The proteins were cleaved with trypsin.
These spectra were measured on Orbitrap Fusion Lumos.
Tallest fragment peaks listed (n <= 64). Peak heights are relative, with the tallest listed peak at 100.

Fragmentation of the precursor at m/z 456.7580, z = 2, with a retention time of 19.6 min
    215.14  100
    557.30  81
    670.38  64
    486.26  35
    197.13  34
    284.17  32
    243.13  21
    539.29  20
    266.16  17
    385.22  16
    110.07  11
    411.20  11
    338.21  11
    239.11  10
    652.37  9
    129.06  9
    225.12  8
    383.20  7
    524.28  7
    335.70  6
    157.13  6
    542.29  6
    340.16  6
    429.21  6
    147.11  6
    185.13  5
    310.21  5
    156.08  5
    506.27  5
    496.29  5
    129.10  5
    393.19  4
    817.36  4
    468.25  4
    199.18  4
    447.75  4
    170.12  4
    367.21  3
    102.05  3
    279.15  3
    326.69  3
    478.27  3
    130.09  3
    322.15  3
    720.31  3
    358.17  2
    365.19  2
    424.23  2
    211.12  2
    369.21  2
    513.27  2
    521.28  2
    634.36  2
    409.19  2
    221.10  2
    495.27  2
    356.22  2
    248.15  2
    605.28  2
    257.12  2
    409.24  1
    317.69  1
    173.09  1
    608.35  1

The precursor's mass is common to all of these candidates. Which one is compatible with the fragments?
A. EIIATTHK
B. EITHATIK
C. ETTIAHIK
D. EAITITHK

Choose A, EIIATTHK. b and y ions matched in the spectrum: 10 for A, 4 for B, 1 for C and 3 for D.

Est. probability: 99%
Peak annotations: 147.11 (y1) | 284.17 (y2) | 385.22 (y3) | 486.26 (y4) | 557.30 (y5) | 279.15 (y5(2+)) | 670.38 (y6) | 335.70 (y6(2+)) | 243.13 (b2) | 356.22 (b3) | 129.10 (y1-H2O) | 130.09 (y1-NH3) | 266.16 (y2-H2O) | 367.21 (y3-H2O) | 468.25 (y4-H2O) | 539.29 (y5-H2O) | 652.37 (y6-H2O) | 326.69 (y6-H2O(2+)) | 225.12 (b2-H2O) | 338.21 (b3-H2O) | 409.24 (b4-H2O) | 102.05 (a1) | 215.14 (a2) | 447.75 (precursor-H2O(2+)) | 157.13 (int IA-CO) | 173.09 (int AT) | 185.13 (int IA) | 211.12 (int TH-CO) | 221.10 (int TH-H2O) | 239.11 (int TH) | 322.15 (int TTH-H2O) | 340.16 (int TTH) | 411.20 (int ATTH) | 110.07 (imm. H)